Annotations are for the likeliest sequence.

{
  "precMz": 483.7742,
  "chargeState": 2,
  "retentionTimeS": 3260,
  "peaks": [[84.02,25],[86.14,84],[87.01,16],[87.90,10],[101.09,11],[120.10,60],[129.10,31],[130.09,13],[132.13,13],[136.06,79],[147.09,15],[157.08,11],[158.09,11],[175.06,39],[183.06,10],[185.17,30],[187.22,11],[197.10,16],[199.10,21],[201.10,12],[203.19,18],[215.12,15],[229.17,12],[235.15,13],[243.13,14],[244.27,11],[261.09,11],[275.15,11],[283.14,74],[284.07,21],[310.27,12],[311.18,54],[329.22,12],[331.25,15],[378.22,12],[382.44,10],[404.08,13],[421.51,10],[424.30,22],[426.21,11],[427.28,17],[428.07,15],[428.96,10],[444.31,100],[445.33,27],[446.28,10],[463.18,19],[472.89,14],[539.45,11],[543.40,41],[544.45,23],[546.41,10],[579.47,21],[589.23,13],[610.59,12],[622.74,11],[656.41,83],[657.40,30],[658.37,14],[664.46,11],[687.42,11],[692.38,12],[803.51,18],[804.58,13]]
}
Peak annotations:
444.31	y4
86.14	L/I immonium
656.41	y6
283.14	a2
120.10	F immonium
311.18	b2
543.40	y5
175.06	y1
657.40	y6 M+1
445.33	y4 M+1
424.30	b3
803.51	y7
427.28	y4-NH3
229.17	y2-NH3
158.09	y1-NH3
Proposed peptides:
  YFLVPTAR, probability 99%
Modified residues: none
Formula: C47H71N11O11
Calculated mass: 965.5335 Da
Explained intensity: 47%
Source protein: RFTS domain-containing protein (TGME49_228120, S8GFS8)
Residues: 2464-2471
Taxon: Toxoplasma gondii
Neutral mass: 965.534 Da
Order not shown by the fragments: P5-A7

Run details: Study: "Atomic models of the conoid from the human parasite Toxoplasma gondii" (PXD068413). This sample is of Toxoplasma gondii origin. Protease for the digest: trypsin. Analysis was carried out on Orbitrap Eclipse. Low-resolution MS/MS; allow 0.5 m/z on fragment masses.